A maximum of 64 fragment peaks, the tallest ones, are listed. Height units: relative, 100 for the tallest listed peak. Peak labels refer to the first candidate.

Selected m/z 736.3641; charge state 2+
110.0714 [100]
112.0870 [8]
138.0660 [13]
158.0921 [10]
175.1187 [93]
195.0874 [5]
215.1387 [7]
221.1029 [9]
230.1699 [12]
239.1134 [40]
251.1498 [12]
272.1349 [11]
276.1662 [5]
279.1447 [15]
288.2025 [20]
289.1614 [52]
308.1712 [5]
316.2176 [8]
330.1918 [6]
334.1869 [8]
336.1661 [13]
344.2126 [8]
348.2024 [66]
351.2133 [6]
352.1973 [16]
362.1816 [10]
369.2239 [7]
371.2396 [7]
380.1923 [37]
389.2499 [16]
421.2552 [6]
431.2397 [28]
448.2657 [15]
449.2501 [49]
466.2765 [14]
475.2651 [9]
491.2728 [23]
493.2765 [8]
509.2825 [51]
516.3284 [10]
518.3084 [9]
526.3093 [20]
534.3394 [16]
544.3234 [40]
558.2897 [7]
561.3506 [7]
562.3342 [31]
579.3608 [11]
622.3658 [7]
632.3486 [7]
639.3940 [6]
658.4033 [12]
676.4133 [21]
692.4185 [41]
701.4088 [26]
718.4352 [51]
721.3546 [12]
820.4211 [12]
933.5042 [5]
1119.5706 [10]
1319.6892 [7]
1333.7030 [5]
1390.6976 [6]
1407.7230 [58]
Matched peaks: 175.1187 -> y1, 289.1614 -> y2, 820.4211 -> b5-CH4SO, 230.1699 -> whole tag, 721.3546 -> b4-CH4SO, 272.1349 -> y2-NH3, 158.0921 -> y1-NH3, 1119.5706 -> b8-CH4SO, 344.2126 -> b1, 112.0870 -> R-NH3 immonium, 316.2176 -> a1, 558.2897 -> b3-CH4SO, 933.5042 -> b6-CH4SO
First choice: (tmt)-NMM(ox)YVLADNR [possible] or (tmt)-NM(ox)MYVLADNR [unlikely]
Same sequence; the site is what is uncertain.
Protein match: ATP synthase subunit delta (atpH, P63658)
Residues: 74-83
Organism: Staphylococcus aureus
Measured neutral mass: 1470.714 Da

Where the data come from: The sample derives from Staphylococcus aureus. The sample: tmt mix: ticagrelor doses and temperatures (2D thermal proteome profiling). Proteolysis was carried out with trypsin. Analysis was carried out on Q Exactive.